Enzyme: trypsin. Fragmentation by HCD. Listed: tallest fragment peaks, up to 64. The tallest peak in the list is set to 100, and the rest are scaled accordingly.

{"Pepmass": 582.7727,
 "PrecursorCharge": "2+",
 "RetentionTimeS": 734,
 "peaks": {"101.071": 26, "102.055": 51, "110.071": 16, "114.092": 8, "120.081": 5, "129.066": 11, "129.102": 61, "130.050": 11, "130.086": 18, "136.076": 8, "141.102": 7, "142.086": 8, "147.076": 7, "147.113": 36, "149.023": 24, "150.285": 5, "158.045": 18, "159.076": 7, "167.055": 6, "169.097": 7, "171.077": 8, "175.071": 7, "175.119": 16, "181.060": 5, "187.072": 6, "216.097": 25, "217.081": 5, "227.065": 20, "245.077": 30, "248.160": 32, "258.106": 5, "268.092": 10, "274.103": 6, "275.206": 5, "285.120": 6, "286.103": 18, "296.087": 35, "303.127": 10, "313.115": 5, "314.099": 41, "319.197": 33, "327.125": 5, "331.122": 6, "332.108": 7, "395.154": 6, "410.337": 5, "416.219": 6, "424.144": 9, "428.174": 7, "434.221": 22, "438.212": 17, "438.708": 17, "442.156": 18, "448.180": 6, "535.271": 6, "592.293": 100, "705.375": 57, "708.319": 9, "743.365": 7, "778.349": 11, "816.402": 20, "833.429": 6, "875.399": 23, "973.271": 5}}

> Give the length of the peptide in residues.
Residues: 11.

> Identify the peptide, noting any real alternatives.
(+42.01)-DSSQLGTDATK [confident]

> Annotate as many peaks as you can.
{"imm. Q": 101.07, "y1-H2O+": 129.10, "a1+": 130.05, "y1-NH3+": 130.09, "internal-SS-CO": 147.08, "y1+": 147.11, "b1+": 158.05, "internal-GT": 159.08, "internal-SS": 175.07, "internal-DA": 187.07, "internal-SQ": 216.10, "a2+": 217.08, "b2-H2O+": 227.07, "b2+": 245.08, "y2+": 248.16, "internal-GTD": 274.10, "internal-SSQ-H2O": 285.12, "internal-SSQ": 303.13, "b3-H2O+": 314.10, "y3+": 319.20, "b3+": 332.11, "y4+": 434.22, "b4-H2O+": 442.16, "y5+": 535.27, "y6+": 592.29, "y7+": 705.38, "y8-NH3+": 816.40, "y8+": 833.43}